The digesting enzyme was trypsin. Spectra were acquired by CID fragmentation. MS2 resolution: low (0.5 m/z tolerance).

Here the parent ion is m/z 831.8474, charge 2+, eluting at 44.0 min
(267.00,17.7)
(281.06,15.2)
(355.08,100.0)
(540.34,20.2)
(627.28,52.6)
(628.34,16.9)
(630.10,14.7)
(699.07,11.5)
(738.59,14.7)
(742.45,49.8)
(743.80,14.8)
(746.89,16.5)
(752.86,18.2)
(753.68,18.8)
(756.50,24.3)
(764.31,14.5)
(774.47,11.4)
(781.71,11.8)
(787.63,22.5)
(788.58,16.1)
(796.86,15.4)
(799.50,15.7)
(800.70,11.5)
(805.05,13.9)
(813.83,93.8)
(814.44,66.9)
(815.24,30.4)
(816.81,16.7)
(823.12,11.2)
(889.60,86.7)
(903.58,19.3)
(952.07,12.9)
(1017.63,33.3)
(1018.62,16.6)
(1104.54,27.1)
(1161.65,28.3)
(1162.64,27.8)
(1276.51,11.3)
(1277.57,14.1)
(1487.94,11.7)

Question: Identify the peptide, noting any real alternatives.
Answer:
* GTLDDGSQFDSSYDR (secure, 99%)

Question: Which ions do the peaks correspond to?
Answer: y4 at 540.34 | y5 at 627.28 | y6 at 742.45 | y7 at 889.60 | y8 at 1017.63 | y9 at 1104.54 | y10 at 1161.65 | y11 at 1276.51 | y13^2 at 752.86 | b8 at 774.47 | y11-H2O^2 at 630.10 | b8-H2O at 756.50 | b9-H2O at 903.58 | parent-H2O^2 at 823.12